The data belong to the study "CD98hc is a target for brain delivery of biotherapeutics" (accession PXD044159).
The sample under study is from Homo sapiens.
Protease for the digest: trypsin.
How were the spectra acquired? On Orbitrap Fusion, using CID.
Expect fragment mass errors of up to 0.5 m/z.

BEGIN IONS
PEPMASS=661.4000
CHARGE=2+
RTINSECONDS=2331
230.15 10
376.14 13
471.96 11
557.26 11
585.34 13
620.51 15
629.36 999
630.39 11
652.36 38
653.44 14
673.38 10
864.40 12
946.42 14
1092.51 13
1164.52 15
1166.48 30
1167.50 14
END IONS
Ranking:
#1 (tmt)-GGQIM(ox)TLK(tmt), 90%
Modified residues: a TMT 6/10/11-plex tag on the N-terminus, oxidation on M5 and a TMT 6/10/11-plex tag on K8
Monoisotopic mass: 1320.7841 Da
Explained intensity: 6%
Cleavages seen: 2 of 7
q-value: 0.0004
Measured neutral mass: 1320.785 Da
Order not shown by the fragments: G1-I4, M5-L7
Explained peaks:
- 376.14: y1
- 585.34: b4
- 946.42: b7
- 652.36: precursor-H2O^2+